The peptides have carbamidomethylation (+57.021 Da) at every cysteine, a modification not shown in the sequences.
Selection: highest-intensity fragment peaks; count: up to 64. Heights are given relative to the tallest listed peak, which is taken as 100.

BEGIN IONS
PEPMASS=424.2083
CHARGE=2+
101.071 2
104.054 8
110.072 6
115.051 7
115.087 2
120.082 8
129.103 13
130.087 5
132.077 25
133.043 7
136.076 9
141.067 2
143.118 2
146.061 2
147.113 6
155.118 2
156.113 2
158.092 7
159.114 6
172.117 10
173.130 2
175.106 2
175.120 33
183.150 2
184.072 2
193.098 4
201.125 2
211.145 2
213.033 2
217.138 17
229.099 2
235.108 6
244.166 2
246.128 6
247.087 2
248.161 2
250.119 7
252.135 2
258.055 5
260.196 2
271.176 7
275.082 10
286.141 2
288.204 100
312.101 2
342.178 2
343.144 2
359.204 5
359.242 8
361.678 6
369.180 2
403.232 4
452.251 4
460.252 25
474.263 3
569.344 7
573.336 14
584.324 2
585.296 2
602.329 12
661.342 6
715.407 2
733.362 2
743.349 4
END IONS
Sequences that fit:
1. NCLGDIR (prob. 99%)
Calculated mass: 846.4018 Da; Error: +0.3 ppm; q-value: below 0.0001; Taxon: Neurospora crassa; Order not fixed by the main ion series: none
Peak annotations:
133.04: imm(C(cam))
158.09: y1-17
175.12: y1
247.09: a2
258.06: b2-17
271.18: y2-17
275.08: b2
286.14: int LGD
288.20: y2
403.23: y3
460.25: y4
573.34: y5
733.36: y6

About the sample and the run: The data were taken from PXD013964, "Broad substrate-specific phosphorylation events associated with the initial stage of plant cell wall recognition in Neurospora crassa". organism=Neurospora crassa. The study asks how Neurospora crassa changes protein phosphorylation in the first minutes after sensing plant cell wall-related sugars. Sucrose-grown wild-type mycelium was starved briefly, then shifted for 2 min to D-galacturonic acid plus L-rhamnose, D-glucose, D-xylose, cellobiose or glucomannodextrins, or kept for 1 h without carbon, with 4 biological replicates. Global proteome and IMAC-enriched phosphoproteome were measured label-free. Recorded for this sample: strain: FGSC 2489; genotype: wild type; medium: Vogel's salts, pre-grown on 2% sucrose; treatment: cellobiose; dose: 0.5%; time: 2 minute. Digestion was done with trypsin. The spectra were recorded on Q Exactive.